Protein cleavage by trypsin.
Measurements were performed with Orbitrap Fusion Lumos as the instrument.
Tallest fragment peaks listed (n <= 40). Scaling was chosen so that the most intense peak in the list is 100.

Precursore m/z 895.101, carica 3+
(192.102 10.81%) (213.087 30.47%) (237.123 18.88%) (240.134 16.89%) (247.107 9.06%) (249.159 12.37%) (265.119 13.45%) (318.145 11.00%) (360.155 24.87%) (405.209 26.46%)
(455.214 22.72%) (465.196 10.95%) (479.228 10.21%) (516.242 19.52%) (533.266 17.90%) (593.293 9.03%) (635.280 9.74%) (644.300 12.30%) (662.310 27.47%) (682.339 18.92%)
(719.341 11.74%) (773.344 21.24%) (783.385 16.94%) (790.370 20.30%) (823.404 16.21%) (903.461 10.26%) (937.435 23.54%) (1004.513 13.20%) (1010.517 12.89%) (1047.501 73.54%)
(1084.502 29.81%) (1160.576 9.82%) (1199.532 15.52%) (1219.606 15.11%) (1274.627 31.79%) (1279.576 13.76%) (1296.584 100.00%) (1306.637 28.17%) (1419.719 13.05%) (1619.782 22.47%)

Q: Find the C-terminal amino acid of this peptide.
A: The residue is lysine (K).

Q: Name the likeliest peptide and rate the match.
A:
1. YTAEKPIEDINIPDFFQEQGGSGK [0.99]

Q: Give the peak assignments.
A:
213.087 int. PD
237.123 a2
247.107 b2-H2O
265.119 b2
318.145 b3-H2O
360.155 int. PDF
405.209 y5
455.214 int. PIED
465.196 b4
516.242 y6-NH3
533.266 y6
593.293 b5
635.280 int. PDFFQ
644.300 y7-H2O
662.310 y7
682.339 int. PIEDIN
773.344 y8-NH3
783.385 y21^3
790.370 y8
937.435 y9
1047.501 b9
1084.502 y10
1160.576 b10
1199.532 y11
1274.627 b11
1296.584 y12
1619.782 y15-NH3